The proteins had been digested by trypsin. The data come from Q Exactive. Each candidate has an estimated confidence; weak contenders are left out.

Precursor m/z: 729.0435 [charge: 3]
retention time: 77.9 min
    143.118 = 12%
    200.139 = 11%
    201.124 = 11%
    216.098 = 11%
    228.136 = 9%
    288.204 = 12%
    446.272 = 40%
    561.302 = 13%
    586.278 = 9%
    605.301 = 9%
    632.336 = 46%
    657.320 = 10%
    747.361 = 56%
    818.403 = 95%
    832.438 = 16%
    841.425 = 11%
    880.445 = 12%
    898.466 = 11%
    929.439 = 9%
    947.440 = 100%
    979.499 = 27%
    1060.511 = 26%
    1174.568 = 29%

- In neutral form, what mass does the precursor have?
  2184.109 Da, obtained as 3 × (m/z − 1.00728).

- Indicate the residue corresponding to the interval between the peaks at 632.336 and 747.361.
  gap=115.025; residue=aspartate (D); residue mass=115.027

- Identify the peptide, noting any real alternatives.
  SGAADALAALGINIEADADTIGR
ID confidence: confident, 99%

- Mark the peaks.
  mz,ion
200.139,int. IN-CO
216.098,b3+
228.136,int. IN
446.272,y4+
561.302,y5+
586.278,b7+
632.336,y6+
657.320,b8+
747.361,y7+
818.403,y8+
880.445,b11-H2O+
898.466,b11+
929.439,y9-H2O+
947.440,y9+
1060.511,y10+
1174.568,y11+